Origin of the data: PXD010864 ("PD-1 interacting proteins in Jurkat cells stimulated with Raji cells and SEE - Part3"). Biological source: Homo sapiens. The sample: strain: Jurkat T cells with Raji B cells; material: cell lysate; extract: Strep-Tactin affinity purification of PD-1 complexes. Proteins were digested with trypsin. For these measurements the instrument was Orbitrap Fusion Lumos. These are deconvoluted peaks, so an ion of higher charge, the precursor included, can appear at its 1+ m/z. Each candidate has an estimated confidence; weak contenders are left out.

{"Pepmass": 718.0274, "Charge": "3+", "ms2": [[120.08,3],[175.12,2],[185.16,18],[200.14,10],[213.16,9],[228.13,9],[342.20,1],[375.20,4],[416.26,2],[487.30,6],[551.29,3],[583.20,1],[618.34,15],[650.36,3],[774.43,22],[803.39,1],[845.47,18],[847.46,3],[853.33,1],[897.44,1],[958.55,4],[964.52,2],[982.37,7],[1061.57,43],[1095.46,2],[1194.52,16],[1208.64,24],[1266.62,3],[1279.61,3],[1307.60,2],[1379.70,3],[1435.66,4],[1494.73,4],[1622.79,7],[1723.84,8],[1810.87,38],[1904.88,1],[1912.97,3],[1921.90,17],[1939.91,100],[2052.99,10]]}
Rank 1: VIESTQDLGNDLAGVMALQR with a sodium ion in place of a proton (+21.982 Da); the site is not settled
Assignment confidence: highly likely
Taxon: Homo sapiens; Measured neutral mass: 2151.060 Da
Annotation:
1939.91  y18
1810.87  y17
774.43  y7
185.16  a2
845.47  y8
1921.90  y18-H2O
1194.52  b11
618.34  y5
2052.99  y19
228.13  internal AGV
213.16  b2
1723.84  y16
1622.79  y15
487.30  y4
1494.73  y14
1435.66  b14
958.55  y9
1279.61  a12
1266.62  y12
1379.70  y13
175.12  y1
416.26  y3
1307.60  b12
342.20  b3
803.39  y15-NH3^2